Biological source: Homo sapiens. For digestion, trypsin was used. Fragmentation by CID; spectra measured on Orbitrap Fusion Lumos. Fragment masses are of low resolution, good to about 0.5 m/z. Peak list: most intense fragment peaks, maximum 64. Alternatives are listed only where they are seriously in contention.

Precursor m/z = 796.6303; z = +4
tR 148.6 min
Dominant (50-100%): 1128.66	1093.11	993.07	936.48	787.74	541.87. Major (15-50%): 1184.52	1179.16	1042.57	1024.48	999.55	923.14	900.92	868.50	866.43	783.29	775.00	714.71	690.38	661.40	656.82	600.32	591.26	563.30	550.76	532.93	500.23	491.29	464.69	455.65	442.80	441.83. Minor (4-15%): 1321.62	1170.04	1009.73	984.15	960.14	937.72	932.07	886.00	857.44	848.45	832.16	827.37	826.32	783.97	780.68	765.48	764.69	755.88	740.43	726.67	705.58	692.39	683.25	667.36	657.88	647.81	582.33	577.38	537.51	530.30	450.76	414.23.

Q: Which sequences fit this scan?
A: (tmt)-NSVC(cam)HTATVIANSFMHC(cam)GTTSDQFLR
Match confidence: 0.99

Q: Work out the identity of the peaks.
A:
- b2-NH3 or b5²⁺, 414.23
- b6²⁺, 464.69
- b7²⁺, 500.23
- b3, 530.30
- b8²⁺, 550.76
- y4, 563.30
- b9²⁺, 600.32
- b10²⁺, 656.82
- b4, 690.38
- b11²⁺, 692.39
- y6, 765.48
- b13-H2O²⁺, 783.97
- y7-H2O, 848.45
- b14-H2O²⁺, 857.44
- y7, 866.43
- y15²⁺, 900.92
- b15²⁺, 932.07
- y16²⁺, 936.48
- y17²⁺, 993.07
- b7, 999.55
- y9, 1024.48
- y18²⁺, 1042.57
- y19²⁺, 1093.11
- y20²⁺, 1128.66
- y21²⁺, 1179.16
- y10, 1184.52
- y11, 1321.62

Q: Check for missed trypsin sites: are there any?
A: Count: 0.

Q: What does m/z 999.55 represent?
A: Ion b7 is the peak at m/z 999.55: the first 7 residues (NSVCHTA), charge 1+.

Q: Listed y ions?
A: y4, y6, y7, y9, y10, y11, y15, y16, y17, y18, y19, y20 and y21.